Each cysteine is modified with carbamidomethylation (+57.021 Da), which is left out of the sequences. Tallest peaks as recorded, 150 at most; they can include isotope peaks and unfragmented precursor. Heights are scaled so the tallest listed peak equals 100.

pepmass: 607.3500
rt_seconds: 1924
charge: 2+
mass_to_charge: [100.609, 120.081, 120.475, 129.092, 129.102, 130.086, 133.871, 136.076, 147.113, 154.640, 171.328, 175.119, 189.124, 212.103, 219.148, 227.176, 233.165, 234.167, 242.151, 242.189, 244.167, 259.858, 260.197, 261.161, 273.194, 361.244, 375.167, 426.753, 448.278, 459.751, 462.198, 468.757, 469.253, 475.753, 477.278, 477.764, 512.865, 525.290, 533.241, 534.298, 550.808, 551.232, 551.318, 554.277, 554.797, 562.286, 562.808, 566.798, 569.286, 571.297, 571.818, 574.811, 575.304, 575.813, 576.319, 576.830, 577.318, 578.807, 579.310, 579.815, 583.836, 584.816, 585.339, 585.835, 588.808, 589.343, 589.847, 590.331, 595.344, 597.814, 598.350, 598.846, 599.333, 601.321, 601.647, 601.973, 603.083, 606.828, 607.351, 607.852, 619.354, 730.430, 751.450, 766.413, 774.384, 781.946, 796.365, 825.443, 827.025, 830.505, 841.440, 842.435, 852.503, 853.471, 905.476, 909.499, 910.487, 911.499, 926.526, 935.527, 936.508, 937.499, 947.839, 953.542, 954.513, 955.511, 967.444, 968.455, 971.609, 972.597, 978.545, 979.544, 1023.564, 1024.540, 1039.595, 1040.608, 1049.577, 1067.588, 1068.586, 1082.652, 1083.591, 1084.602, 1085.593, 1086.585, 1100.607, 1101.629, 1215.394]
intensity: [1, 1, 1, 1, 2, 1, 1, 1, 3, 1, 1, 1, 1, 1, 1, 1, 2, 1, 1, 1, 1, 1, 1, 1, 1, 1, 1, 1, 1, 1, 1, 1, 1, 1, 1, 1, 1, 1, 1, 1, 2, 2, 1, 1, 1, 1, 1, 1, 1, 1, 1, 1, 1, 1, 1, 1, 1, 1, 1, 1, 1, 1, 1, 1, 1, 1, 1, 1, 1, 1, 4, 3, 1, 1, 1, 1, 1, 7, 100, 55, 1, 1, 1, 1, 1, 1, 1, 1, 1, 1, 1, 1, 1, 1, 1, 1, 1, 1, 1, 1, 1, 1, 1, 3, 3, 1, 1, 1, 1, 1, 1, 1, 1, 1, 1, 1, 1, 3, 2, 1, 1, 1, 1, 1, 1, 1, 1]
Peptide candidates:
#1 IFTTRFSTIK | 0.99
Mods: none; Elemental formula: C57H92N14O15; Monoisotopic mass: 1212.6867 Da; Backbone bonds with an ion: 9 of 9; Precursor neutral mass: 1212.685 Da
Peak annotations:
* 120.081 = imm. F
* 129.102 = y1-H2O+
* 130.086 = y1-NH3+
* 147.113 = y1+
* 233.165 = a2+
* 234.167 = a2+ M+1
* 260.197 = y2+
* 261.161 = b2+
* 361.244 = y3+
* 426.753 = y7++
* 448.278 = y4+
* 468.757 = b8-H2O++
* 469.253 = b8-NH3++
* 477.278 = y8++
* 477.764 = b8++
* 525.290 = b9-H2O++
* 534.298 = b9++
* 550.808 = y9++
* 595.344 = y5+
* 598.350 = parent-H2O++
* 598.846 = parent-H2O++ M+1
* 607.351 = parent++
* 607.852 = parent++ M+1
* 619.354 = b5+
* 751.450 = y6+
* 766.413 = b6+
* 852.503 = y7+
* 853.471 = b7+
* 935.527 = y8-H2O+
* 936.508 = b8-H2O+
* 953.542 = y8+
* 954.513 = b8+
* 955.511 = b8+ M+1
* 1039.595 = a9+
* 1049.577 = b9-H2O+
* 1067.588 = b9+
* 1068.586 = b9+ M+1
* 1083.591 = y9-NH3+
* 1084.602 = y9-NH3+ M+1
* 1100.607 = y9+

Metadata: Conditions of this sample: run type: standard. Fragmentation method: HCD. The sample consists of synthetic peptides.